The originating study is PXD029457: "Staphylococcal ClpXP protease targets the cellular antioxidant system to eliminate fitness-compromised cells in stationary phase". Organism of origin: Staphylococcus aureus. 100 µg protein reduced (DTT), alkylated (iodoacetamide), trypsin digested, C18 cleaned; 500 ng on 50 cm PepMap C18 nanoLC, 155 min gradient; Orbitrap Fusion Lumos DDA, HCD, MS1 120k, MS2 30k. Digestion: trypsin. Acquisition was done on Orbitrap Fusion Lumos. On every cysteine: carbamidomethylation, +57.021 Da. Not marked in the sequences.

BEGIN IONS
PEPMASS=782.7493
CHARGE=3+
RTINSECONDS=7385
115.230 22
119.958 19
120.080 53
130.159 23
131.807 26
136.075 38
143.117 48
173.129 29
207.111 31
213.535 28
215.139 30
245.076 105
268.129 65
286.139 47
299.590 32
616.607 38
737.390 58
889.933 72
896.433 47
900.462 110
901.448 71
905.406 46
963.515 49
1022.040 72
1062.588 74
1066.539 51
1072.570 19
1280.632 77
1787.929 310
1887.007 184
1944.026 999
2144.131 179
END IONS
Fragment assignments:
136.075: immonium Y
286.139: b3-H2O
737.390: y6
900.462: y7
963.515: y17-H2O²⁺
1022.040: y18²⁺
1072.570: y19²⁺
1787.929: y15
1887.007: y16
1944.026: y17
2144.131: y19
Rank 1: TTTVGVIIPDISNIYYSQLAR plus a sodium ion in place of a proton (+21.982 Da), site not determined
Reliability: about even
Precursor neutral mass: 2345.226 Da